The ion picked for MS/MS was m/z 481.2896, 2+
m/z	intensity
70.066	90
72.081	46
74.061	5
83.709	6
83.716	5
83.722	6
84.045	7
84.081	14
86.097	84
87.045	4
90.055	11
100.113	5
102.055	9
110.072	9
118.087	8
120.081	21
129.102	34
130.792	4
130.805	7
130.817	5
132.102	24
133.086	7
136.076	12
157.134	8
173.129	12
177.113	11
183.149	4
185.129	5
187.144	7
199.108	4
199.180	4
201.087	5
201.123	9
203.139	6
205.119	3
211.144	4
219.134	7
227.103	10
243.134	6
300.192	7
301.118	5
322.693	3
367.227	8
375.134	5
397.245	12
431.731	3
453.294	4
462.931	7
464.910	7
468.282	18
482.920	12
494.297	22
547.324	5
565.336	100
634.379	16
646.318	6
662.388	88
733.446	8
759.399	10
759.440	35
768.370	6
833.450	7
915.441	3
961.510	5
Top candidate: KLPEPPPLA
Assignment confidence: 99%
Modifications: none
Molecular formula: C46H76N10O12
Theoretical neutral mass: 960.5644 Da
Precursor mass error: +0.2 ppm
Matched intensity: 57%
Backbone bonds with an ion: 5 of 8
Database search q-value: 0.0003
From protein: Endogenous retrovirus group 3 member 1 Env polyprotein (ERV3-1, Q14264)
Protein positions: 264-272
Taxon: Homo sapiens
Neutral mass: 960.565 Da
Order not fixed by the main ion series: K1-E4
Fragment ions:
m/z 90.055: y1
m/z 203.139: y2
m/z 300.192: y3
m/z 397.245: y4
m/z 494.297: y5
m/z 468.282: b4
m/z 565.336: b5
m/z 662.388: b6
m/z 759.440: b7
m/z 185.129: y2-H2O
m/z 547.324: b5-H2O
m/z 322.693: b6-H2O²⁺
m/z 183.149: internal LP-CO
m/z 199.108: internal PE-CO
m/z 211.144: internal LP
m/z 227.103: internal PE
m/z 70.066: imm P
m/z 84.045: imm E-H2O
m/z 84.081: imm K-NH3
m/z 86.097: imm L/I
m/z 102.055: imm E

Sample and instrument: Origin (species): Homo sapiens. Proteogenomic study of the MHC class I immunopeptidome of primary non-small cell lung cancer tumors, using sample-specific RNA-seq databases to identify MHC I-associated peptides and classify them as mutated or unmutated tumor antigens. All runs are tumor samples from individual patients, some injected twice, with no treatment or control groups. Sample conditions: material: lung tumor tissue; clinical group: non-small cell lung carcinoma; extract: MHC class I immunoprecipitation (W6/32), eluted peptides. Was there a digestion step? No, the peptides were measured without protease treatment. Recorded on orbitrap.